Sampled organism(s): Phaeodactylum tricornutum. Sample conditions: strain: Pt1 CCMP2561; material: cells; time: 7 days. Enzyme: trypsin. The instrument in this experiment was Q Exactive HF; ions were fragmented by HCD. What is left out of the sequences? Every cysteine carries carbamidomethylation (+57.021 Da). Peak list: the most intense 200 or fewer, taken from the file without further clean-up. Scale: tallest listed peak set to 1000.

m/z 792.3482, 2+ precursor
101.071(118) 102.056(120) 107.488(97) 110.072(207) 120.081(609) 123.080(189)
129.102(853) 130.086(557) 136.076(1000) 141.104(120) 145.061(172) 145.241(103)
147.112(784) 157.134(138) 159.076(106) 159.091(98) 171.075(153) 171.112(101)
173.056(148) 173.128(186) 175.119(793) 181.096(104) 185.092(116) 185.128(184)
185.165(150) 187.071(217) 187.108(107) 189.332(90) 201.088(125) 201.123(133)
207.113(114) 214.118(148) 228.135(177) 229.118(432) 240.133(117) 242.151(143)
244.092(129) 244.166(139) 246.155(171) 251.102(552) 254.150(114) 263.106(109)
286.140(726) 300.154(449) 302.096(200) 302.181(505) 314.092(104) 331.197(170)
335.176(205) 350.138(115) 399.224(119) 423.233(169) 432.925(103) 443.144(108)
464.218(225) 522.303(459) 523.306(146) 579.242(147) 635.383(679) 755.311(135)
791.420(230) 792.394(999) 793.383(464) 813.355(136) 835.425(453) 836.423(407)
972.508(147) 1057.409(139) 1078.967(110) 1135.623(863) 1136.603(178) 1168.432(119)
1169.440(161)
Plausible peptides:
1) GDLLQEDSFDEGMK [99%]
Elemental formula: C66H102N16O27S | Calculated mass: 1582.6821 Da | Mass error: -0.2 ppm | Explained intensity: 29% | Bonds covered: 9 of 13 | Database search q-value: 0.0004 | Precursor neutral mass: 1582.682 Da | Order taken from the database: G1-D2, E6-D7, S8-F9, G12-M13
Ions assigned: 147.112 y1, 335.176 y3, 464.218 y4, 579.242 y5, 813.355 y7, 1057.409 y9, 173.056 b2, 286.140 b3, 399.224 b4, 129.102 y1-18, 130.086 y1-17, 1168.432 y10-17, 755.311 y13-17^2, 145.061 a2, 302.096 int. DEG, 101.071 Q immonium, 102.056 E immonium, 120.081 F immonium, 1169.440 y10-17 13C